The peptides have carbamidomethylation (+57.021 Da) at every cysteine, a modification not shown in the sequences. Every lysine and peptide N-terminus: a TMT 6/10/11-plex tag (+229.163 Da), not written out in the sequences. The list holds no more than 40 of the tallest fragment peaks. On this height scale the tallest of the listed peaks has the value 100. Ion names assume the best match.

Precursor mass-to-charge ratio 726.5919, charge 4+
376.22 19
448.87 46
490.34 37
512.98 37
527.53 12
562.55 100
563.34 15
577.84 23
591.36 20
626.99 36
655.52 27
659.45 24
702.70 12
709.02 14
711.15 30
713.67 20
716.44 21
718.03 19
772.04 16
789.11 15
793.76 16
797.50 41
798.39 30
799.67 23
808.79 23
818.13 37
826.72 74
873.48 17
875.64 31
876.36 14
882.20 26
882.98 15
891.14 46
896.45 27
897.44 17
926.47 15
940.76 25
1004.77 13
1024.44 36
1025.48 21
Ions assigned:
y1 376.22
y2 490.34
y3 591.36
y8(2+) 527.53
y9(2+) 577.84
y10(2+) 659.45
y11(2+) 716.44
y13(2+) 826.72
y14(2+) 891.14
y15(2+) 940.76
y16(2+) 1004.77
b4 797.50
b5 896.45
b5(2+) 448.87
b6 1024.44
b8(2+) 626.99
b9(2+) 655.52
b12(2+) 875.64
b5+i 897.44
b6+i 1025.48
What it could be:
1. FMCEVQVEGYNYTGM(ox)GNSTNK, probability 99%
PTMs: oxidation on M15
Formula: C118[13C]8H193N29[15N]2O41S3
Precursor error: +1.5 ppm
Intensity explained: 55%
Bonds covered: 13 of 20
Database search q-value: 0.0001
Protein: ATP-dependent RNA helicase A (DHX9, Q08211)
Residues: 34-54
Precursor neutral mass: 2902.338 Da
Order not fixed by the main ion series: F1-E4, G14-S18

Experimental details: The origin of the sample is Homo sapiens. Conditions of this sample: run type: fraction series; strain: Jurkat; material: cells; health: T-cell acute lymphoblastic leukemia cell line; time: 4 hours; tmt channels: vehicle (DMSO) x3, ALV1 1 µM, ALV2 1 µM; fraction: 3. Enzyme: trypsin. Precursors were fragmented using CID; instrument: Orbitrap Fusion Lumos. Low-resolution MS/MS; allow 0.5 m/z on fragment masses.